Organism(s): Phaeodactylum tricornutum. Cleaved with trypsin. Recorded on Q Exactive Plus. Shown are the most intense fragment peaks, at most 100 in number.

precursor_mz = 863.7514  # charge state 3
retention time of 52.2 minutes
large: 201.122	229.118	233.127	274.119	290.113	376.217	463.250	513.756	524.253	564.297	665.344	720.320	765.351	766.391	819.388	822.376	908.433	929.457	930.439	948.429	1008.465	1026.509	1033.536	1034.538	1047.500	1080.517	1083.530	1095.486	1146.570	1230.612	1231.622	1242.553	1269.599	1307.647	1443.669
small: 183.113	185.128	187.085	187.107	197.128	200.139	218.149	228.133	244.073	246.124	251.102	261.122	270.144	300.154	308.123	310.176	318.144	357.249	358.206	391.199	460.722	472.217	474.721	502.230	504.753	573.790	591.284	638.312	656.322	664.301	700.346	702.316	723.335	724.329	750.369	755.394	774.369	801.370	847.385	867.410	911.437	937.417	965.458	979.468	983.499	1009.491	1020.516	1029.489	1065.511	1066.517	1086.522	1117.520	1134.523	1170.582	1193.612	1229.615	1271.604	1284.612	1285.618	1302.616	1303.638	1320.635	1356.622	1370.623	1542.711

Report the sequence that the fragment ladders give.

For precursor m/z 863.7514 and charge 3+: neutral mass 2588.232 Da.

y-ion ladder, read starting at the C-terminus, from H2O plus a proton (19.018):
y2 218.149: +199.131 = possibly A + K
y4 376.217: +158.068 = possibly A + S, or G + T
y5 463.250: +87.033 = S
y6 564.297: +101.047 = T
y7 665.344: +101.047 = T
y8 766.391: +101.047 = T
y9 929.457: +163.066 = Y
y10 1026.509: +97.052 = P
y11 1083.530: +57.021 = G
y12 1269.599: +186.069 = W
y14 1443.669: +174.070 = a mass that would fit S + S
The gap from the last y ion to the whole peptide (MH+) is 1145.57, which corresponds to an open gap

Stepping through the b ions from the N-terminus, beginning from a proton (1.007):
b2 201.122: +200.115 = possibly L/I + S, or T + V
b ion 591.284: +390.162 = an open gap
b ion 720.320: +129.036 = E
b ion 819.388: +99.068 = V
b ion 948.429: +129.041 = E
b ion 1047.500: +99.071 = V
b ion 1146.570: +99.070 = V
b ion 1320.635: +174.065 = a mass that would fit S + S

What the steps support is <gap 200.115><gap 390.162>EVEVV<gap 174.065>WGPYTTTS<gap 158.068><gap 199.131>; they leave the rest open.

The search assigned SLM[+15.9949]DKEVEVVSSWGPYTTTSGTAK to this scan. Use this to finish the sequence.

Gap 200.115 -> SL (200.116)
Gap 390.162 -> M[+15.9949]DK (390.157)
Gap 174.065 -> SS (174.064)
Gap 158.068 -> GT (158.069)
Gap 199.131 -> AK (199.132)
The peptide's calculated mass is 2588.232 Da.

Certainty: 0.99
Labelled peaks: 183.113 b2-H2O, 187.107 int VS, 200.139 y2-H2O, 201.122 b2, 218.149 y2, 229.118 int EV, 233.127 int PY-CO, 246.124 int SW-CO, 261.122 int PY, 274.119 int SW, 318.144 int GPY, 358.206 y4-H2O, 376.217 y4, 463.250 y5, 474.721 b8^2, 504.753 y10-H2O^2, 513.756 y10^2, 524.253 b9^2, 564.297 y6, 573.790 b10^2, 591.284 b5, 656.322 b6-CH4SO, 665.344 y7, 702.316 b6-H2O, 720.320 b6, 755.394 b7-CH4SO, 766.391 y8, 801.370 b7-H2O, 819.388 b7, 822.376 b15-NH3^2, 911.437 y9-H2O, 929.457 y9, 948.429 b8, 983.499 b9-CH4SO, 1009.491 y10-NH3, 1026.509 y10, 1029.489 b9-H2O, 1047.500 b9, 1065.511 y11-H2O, 1083.530 y11, 1146.570 b10, 1269.599 y12, 1302.616 b12-H2O, 1320.635 b12, 1443.669 y14